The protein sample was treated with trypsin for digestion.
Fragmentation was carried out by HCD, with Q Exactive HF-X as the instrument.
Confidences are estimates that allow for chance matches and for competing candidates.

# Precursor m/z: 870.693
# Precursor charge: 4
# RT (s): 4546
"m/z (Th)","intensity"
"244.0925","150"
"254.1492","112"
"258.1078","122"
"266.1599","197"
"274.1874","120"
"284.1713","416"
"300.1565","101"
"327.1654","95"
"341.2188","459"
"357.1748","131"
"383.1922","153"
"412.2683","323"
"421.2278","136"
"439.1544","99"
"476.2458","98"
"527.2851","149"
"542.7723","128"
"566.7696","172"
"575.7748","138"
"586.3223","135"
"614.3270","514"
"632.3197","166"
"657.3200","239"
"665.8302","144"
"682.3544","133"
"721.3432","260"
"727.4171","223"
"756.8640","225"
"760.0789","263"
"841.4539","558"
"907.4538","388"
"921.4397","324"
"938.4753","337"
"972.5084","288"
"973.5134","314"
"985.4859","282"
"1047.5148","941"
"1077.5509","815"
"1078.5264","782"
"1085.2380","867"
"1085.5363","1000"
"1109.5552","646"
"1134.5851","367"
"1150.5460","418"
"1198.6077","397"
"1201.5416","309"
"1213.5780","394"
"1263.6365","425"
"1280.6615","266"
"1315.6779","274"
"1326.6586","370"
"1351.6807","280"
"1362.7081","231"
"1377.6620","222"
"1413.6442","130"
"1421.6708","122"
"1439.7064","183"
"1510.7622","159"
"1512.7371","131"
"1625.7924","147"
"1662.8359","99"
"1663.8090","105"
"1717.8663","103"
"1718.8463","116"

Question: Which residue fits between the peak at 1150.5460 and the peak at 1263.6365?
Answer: gap=113.0905; residue=leucine or isoleucine (L/I); residue mass=113.0841

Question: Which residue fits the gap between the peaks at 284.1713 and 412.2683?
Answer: The separation is 128.0970, consistent with lysine (K) at residue mass 128.0950.

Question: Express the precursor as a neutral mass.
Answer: 3478.743 Da = 4 × (m/z − 1.00728).

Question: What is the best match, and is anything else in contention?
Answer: NLIDEGHAATQLVNQLHDAIIENENLSDKHK
P(correct): 0.99

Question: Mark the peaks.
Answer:
m/z 244.0925: EN internal
m/z 266.1599: y2-H2O
m/z 284.1713: y2
m/z 300.1565: DAI internal
m/z 341.2188: b3
m/z 357.1748: IEN internal
m/z 412.2683: y3
m/z 421.2278: y7++
m/z 439.1544: DEGH internal
m/z 527.2851: y4
m/z 542.7723: y9++
m/z 566.7696: b11-H2O++
m/z 575.7748: b11++
m/z 614.3270: y5
m/z 632.3197: b12++
m/z 657.3200: b18+++
m/z 727.4171: y6
m/z 841.4539: y7
m/z 921.4397: b9
m/z 938.4753: y16++
m/z 985.4859: b18++
m/z 1077.5509: b20++
m/z 1150.5460: b11
m/z 1198.6077: b22++
m/z 1213.5780: y10
m/z 1263.6365: b12
m/z 1315.6779: y23++
m/z 1326.6586: y11
m/z 1362.7081: b13
m/z 1439.7064: y26-NH3++
m/z 1510.7622: y13
m/z 1512.7371: y27++
m/z 1625.7924: y14
m/z 1717.8663: b16

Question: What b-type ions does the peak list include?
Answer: b3, b9, b11, b12, b13, b16, b18, b20 and b22.

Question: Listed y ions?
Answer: y2, y3, y4, y5, y6, y7, y9, y10, y11, y13, y14, y16, y23 and y27.

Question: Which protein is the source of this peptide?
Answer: Replication factor C subunit 4 (Rfc4, Q99J62), residues 295 to 325.

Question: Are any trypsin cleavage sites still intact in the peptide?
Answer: Missed after K29; count 1.